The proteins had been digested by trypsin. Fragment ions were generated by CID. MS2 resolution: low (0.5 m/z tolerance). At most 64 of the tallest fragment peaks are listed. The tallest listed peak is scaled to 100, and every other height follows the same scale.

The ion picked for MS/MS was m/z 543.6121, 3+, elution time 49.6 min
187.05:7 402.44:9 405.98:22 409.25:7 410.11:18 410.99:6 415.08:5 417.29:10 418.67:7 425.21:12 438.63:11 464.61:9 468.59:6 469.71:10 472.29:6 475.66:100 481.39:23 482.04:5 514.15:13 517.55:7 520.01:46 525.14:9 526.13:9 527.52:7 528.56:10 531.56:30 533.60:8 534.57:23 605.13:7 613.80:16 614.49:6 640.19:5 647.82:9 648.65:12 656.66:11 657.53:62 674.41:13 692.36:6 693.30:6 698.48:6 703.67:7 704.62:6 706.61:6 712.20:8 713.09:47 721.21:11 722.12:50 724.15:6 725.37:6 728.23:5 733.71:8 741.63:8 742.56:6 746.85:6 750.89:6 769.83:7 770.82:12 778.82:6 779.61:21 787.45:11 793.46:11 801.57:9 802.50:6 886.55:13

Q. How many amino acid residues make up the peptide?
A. Its length is 13 residues.

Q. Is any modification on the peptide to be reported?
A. Yes. The peptide carries the following: oxidation on M10, a heavy SILAC label on K11 and a heavy SILAC label on R13.

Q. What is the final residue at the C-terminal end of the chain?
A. R = arginine.

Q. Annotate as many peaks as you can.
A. 657.53 is y11^2+, 722.12 is y12^2+, 787.45 is b7, 520.01 is y8-18^2+, 713.09 is y12-18^2+, 674.41 is b6 or b11^2+

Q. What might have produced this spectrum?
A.
1) WEISGTLNYM(ox)K(+8)PR(+10) (95%)

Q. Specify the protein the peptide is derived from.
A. Mannose-6-phosphate isomerase (manA1, A0A0H3K9U0), residues 249 to 261.

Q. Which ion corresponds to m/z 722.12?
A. The peak at m/z 722.12 belongs to y12^2+, i.e. the last 12 residues (EISGTLNYMKPR), charge 2+.